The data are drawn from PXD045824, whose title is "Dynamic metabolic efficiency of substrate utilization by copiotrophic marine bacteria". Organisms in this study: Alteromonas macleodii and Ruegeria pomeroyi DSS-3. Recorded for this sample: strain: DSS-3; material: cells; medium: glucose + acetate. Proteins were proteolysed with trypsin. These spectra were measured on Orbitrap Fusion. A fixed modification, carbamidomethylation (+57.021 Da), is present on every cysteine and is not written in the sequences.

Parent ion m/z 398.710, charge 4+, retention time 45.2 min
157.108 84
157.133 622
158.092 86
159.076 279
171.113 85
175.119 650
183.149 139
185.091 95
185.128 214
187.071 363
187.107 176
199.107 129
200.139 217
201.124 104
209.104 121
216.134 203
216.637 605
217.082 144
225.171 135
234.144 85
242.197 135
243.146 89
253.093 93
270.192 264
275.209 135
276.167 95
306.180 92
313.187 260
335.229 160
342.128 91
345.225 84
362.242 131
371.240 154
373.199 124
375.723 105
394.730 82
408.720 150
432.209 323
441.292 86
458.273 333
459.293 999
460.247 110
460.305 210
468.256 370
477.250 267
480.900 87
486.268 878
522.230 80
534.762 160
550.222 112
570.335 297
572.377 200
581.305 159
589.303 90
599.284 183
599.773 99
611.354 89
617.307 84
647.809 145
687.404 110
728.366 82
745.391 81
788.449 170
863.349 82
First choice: AILPEDHAPTDTRR, 99%
Modified residues: none; Formula: C67H110N22O23; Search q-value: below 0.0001; Taxon: Ruegeria pomeroyi; Residues the ladder does not order: A1-I2, P9-D11, T12-R13
Peak labels:
y1-18	157.108
a2	157.133
y1-17	158.092
y1	175.119
b2	185.128
y3^2	216.637
int PED	342.128
y6^2	373.199
y7^2	408.720
y11^3	432.209
y8^2	477.250
y9^2	534.762
int PEDHA	550.222
y10^2	599.284
y11^2	647.809
y6-17	728.366
y6	745.391
Likely interfering peptide: RLESMGETDIPSKK, charge 4, m/z 398.46; its peaks: b2 270.192, y2 275.209, y3 362.242, y4 459.293, b4 486.268, y5 572.377, b5 617.307, y6 687.404, y7 788.449